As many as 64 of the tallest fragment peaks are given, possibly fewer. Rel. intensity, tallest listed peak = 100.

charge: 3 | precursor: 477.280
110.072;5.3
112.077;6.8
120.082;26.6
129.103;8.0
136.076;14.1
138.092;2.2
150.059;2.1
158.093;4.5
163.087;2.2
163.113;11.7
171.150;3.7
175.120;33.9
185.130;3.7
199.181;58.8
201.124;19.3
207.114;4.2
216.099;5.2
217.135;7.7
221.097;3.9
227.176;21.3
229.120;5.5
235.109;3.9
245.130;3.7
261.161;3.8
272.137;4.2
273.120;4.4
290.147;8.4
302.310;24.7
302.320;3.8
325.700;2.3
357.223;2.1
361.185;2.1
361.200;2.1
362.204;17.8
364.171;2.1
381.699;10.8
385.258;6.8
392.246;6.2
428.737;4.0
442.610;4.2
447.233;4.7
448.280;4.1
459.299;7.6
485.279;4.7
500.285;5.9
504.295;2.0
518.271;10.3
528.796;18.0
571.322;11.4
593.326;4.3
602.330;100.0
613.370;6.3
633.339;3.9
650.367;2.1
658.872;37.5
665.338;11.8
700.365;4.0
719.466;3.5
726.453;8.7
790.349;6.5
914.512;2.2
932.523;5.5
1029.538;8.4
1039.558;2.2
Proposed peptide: ILFSIREPIAN(deam)R 99%
Modified residues: deamidation on N11
Chemical formula: C65H108N18O18
Monoisotopic mass: 1428.8089 Da
Intensity explained: 61%
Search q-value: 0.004
Protein match: NAD kinase 2, mitochondrial (NADK2, A0A3Q1LR42)
Residues: 486-497
Protein's organism: Bos taurus
Neutral mass: 1428.818 Da
Order not fixed by the main ion series: P8-I9
Marked peaks: y1 +R 175.120 | y2 +N(deam) 290.147 | y3 +A 361.185 | y5 +PI 571.322 | y6 +E 700.365 | y7++ +R 428.737 | y8++ +I 485.279 | y9++ +S 528.796 | y10++ +F 602.330 | y11++ +L 658.872 | b2 +IL 227.176 | y1-NH3 158.093 | y2-H2O 272.137 | y2-NH3 273.120 | y9-NH3 1039.558 | y10-H2O++ 593.326 | b6-NH3++ 357.223 | a2 199.181 | int. IA 185.130 | int. SI 201.124 | int. FS-CO 207.114 | int. FS 235.109 | int. LF 261.161 | int. FSIR 504.295 | immonium F 120.082

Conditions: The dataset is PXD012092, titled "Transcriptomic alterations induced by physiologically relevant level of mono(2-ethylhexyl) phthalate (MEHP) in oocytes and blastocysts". Source species: Bos taurus. Sample conditions: material: in vitro matured oocytes (pool of 200). The proteins had been digested by trypsin. MS instrument: Q Exactive.